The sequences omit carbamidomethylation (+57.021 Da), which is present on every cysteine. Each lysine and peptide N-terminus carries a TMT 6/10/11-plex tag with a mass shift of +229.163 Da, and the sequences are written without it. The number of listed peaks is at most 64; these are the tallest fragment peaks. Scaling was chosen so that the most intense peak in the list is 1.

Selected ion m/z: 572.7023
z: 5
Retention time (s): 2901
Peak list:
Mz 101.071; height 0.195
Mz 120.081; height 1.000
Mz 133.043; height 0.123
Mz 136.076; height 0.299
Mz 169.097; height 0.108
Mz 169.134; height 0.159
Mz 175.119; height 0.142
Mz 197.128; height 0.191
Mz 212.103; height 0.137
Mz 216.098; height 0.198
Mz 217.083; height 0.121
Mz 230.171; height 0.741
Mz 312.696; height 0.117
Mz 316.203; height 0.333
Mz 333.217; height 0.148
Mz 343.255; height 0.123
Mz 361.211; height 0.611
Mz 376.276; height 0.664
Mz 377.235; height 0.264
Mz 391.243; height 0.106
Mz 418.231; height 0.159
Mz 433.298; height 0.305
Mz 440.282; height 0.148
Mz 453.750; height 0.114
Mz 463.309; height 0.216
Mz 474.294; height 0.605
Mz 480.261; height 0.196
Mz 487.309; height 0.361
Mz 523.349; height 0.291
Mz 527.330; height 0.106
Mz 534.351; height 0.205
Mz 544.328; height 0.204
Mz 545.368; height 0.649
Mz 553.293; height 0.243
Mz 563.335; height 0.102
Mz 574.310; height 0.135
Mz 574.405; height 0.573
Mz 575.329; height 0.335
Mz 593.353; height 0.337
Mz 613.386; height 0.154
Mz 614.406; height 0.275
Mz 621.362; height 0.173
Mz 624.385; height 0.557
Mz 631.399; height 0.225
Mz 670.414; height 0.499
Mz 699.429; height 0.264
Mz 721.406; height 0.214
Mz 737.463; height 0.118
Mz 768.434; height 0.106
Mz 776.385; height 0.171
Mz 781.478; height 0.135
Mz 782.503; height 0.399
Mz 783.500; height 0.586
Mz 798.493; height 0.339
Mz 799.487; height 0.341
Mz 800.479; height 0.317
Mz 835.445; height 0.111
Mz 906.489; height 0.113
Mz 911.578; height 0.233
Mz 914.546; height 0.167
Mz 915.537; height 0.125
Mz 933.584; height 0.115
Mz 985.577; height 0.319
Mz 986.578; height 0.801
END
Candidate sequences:
* YSIQNAQAAFCFSETIPAPTGK - 90%
PTMs: only the fixed ones
Elemental formula: C123[13C]8H201N29[15N]2O38S
Monoisotopic mass: 2858.4679 Da
Explained intensity: 32%
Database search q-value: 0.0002
Source protein: Somatotropin (Gh1, P01244)
Matched peaks: 101.071 [Q immonium], 120.081 [F immonium], 133.043 [C(cam) immonium], 136.076 [Y immonium], 230.171 [tag ion], 316.203 [y4²⁺], 376.276 [y1], 391.243 [y6-H2O²⁺], 433.298 [y2], 480.261 [b2], 534.351 [y3], 593.353 [b3], 613.386 [y4-H2O], 631.399 [y4], 721.406 [b4], 781.478 [y6-H2O], 799.487 [y6], 835.445 [b5], 906.489 [b6]

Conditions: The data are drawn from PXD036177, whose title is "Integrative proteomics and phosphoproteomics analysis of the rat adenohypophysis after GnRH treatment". Material from Rattus norvegicus was analysed. Recorded for this sample: material: adenohypophysis; multiplexed conditions: negative control and GnRH (gonadorelin) treated. enzyme=trypsin. The instrument was Q Exactive HF, and the fragmentation method was HCD.